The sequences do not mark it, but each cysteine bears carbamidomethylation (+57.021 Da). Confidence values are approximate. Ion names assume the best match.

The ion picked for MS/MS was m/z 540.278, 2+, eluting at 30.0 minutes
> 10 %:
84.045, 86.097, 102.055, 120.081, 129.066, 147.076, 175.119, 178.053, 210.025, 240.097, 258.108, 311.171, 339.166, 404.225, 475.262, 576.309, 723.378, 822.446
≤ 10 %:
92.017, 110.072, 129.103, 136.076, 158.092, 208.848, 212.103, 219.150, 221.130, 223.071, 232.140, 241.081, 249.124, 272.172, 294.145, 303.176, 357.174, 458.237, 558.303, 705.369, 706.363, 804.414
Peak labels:
mz,ion
175.12,y1
232.14,y2
303.18,y3
404.23,y4
475.26,y5
576.31,y6
723.38,y7
822.45,y8
258.11,b2
357.17,b3
158.09,y1-NH3
458.24,y5-NH3
558.30,y6-H2O
705.37,y7-H2O
240.10,b2-H2O
241.08,b2-NH3
339.17,b3-H2O
102.06,a1
129.07,internal AG
221.13,internal FT-CO
249.12,internal FT
84.05,imm E-H2O
120.08,imm F
Putative IDs:
  EQVFTATAGR: secure
Chemical formula: C46H74N14O16
Theoretical neutral mass: 1078.5407 Da
Bond coverage: 8 of 9
Protein match: Carbon-monoxide dehydrogenase large subunit (RAM_15460, A0A9R0U8I4)
Organism: Amycolatopsis mediterranei

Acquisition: Sample: Amycolatopsis mediterranei S699. Cells lysed in SDS/DTT buffer with heat-freeze cycles and bead beating, acetone/TCA precipitation, trypsin digestion (in-solution or in-gel), nanoLC C18 reversed-phase with data-dependent MS/MS on an Orbitrap. Recorded for this sample: material: cells. The proteins underwent trypsin digestion. Acquisition instrument: Q Exactive.